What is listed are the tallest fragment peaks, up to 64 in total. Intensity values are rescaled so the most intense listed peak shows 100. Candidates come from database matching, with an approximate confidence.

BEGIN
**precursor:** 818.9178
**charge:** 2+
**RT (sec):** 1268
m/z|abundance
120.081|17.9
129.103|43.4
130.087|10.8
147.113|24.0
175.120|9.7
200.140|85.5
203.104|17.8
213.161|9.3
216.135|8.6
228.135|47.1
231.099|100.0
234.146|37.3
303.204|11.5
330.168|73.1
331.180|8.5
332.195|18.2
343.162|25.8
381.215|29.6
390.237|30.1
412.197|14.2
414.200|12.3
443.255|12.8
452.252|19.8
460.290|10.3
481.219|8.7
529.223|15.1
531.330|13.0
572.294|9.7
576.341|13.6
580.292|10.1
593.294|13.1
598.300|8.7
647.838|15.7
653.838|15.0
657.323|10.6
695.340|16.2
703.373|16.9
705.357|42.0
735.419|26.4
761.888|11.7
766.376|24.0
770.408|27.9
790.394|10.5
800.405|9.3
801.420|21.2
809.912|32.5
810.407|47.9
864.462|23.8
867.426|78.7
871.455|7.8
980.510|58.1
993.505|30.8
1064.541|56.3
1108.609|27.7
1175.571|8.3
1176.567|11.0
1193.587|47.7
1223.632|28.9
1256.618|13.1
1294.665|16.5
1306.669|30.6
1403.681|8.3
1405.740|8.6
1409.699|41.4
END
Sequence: NIDADKITANEAFSK
Confidence in the match: 0.99
Elemental formula: C70H113N19O26; Theoretical neutral mass: 1635.8104 Da; Matched intensity: 56%; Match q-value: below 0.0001; Protein match: UPF0285 protein MMP0642 (MMP0642, Q6LZI6); Species: Methanococcus maripaludis; Observed mass: 1635.821 Da; Order not fixed by the main ion series: N10-E11
Assigned peaks: y1 = 147.113; y2 = 234.146; y3 = 381.215; y4 = 452.252; y6 = 695.340; y7 = 766.376; y8 = 867.426; y9 = 980.510; y10 = 1108.609; y11 = 1223.632; y12 = 1294.665; y12^2 = 647.838; y13 = 1409.699; y13^2 = 705.357; y14^2 = 761.888; b2 = 228.135; b3 = 343.162; b4 = 414.200; b5 = 529.223; b6 = 657.323; b7 = 770.408; b8 = 871.455; b11^2 = 593.294; b12 = 1256.618; b13 = 1403.681; y1-18 = 129.103; y1-17 = 130.087; y2-18 = 216.135; a2 = 200.140; p-18^2 = 809.912; p-17^2 = 810.407; F immonium = 120.081

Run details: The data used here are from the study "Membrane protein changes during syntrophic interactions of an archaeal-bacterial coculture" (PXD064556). The study covers Nitratidesulfovibrio vulgaris str. Hildenborough and Methanococcus maripaludis S2. Recorded for this sample: material: whole cells; medium: CCMA medium, anaerobic, 37 °C; time: stationary phase. For digestion, trypsin was used. Precursors were fragmented using HCD; instrument: Orbitrap Exploris 480.